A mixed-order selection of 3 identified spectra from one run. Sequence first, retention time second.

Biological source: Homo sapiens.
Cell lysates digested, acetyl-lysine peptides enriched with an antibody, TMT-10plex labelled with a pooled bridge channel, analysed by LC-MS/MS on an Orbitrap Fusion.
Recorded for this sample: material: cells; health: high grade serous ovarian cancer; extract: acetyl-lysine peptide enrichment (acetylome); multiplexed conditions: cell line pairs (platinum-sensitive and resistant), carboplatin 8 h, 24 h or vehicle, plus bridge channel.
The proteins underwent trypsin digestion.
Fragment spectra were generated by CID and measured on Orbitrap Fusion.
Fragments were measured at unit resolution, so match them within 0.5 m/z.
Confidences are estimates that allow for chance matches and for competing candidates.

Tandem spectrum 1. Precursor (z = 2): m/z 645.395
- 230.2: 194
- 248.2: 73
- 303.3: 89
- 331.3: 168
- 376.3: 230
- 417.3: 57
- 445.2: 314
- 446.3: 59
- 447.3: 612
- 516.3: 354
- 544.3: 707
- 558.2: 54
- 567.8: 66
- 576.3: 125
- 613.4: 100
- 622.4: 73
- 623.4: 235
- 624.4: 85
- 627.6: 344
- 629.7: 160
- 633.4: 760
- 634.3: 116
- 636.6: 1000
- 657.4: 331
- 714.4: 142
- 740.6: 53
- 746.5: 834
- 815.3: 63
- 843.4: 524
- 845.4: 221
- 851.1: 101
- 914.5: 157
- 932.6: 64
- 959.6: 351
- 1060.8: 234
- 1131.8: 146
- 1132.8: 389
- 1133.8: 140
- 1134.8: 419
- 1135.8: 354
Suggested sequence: [+229.1629]-TNVLGEAK[+229.1629] [0.99]
What each peak is:
a1	303.3
b1	331.3
y1	376.3
a2	417.3
b2	445.2
b2 13C	446.3
y2	447.3
a3	516.3
b3	544.3
y3-H2O	558.2
y3	576.3
y4	633.4
y4 13C	634.3
p-H2O^2+	636.6
b4	657.4
b5	714.4
y5	746.5
b6	843.4
y6	845.4
b7	914.5
y7	959.6
Retention time: 42.4 min

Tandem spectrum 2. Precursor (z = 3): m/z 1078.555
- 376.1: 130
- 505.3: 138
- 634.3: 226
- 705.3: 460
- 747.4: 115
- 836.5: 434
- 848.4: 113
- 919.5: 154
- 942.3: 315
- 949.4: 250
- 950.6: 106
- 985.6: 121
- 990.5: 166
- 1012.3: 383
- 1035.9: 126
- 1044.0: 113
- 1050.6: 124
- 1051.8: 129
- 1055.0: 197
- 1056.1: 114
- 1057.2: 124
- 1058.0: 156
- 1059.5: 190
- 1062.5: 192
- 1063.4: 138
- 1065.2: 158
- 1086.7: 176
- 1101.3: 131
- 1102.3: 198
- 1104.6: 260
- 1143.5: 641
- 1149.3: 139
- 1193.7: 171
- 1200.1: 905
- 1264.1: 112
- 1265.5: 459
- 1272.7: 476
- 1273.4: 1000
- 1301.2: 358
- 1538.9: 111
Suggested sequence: [+229.1629]-PYGTVTAANSSFLTDGASAMLIMAEEK[+229.1629] [0.99]
What each peak is:
y1	376.1
y2	505.3
y3	634.3
y4	705.3
b5	747.4
y5	836.5
b6 or y14^2+	848.4
b7	919.5
b17^2+	942.3
y6	949.4
b18^2+	985.6
b8	990.5
b19-H2O^2+	1012.3
y7	1062.5
y7 13C	1063.4
b20^2+	1086.7
b9	1104.6
b21^2+	1143.5
y8 or y21^2+	1193.7
b23^2+	1265.5
b13	1538.9
Retention time: 168.1 min

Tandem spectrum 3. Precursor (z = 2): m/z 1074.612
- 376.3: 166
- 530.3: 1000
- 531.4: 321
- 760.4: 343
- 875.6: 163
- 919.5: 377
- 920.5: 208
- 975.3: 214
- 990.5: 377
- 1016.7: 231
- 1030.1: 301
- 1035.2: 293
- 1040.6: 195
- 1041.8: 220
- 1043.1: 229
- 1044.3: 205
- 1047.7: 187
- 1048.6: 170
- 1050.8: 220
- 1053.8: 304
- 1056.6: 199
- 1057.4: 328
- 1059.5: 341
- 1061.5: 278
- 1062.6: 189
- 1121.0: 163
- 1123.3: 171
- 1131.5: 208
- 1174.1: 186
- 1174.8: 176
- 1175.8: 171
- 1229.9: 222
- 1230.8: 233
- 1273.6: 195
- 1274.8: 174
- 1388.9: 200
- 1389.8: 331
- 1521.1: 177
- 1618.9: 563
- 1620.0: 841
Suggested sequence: [+229.1629]-FLK[+42.0106]SGDAAIVDMVPGK[+229.1629] [0.99]
What each peak is:
y1	376.3
y3	530.3
y3 13C	531.4
y5	760.4
y6	875.6
b6	919.5
b6 13C	920.5
b7	990.5
b8	1061.5
b8 13C	1062.6
b9	1174.8
y10	1229.9
b10	1273.6
b10 13C	1274.8
b11	1388.9
b13	1618.9
Retention time: 119.2 min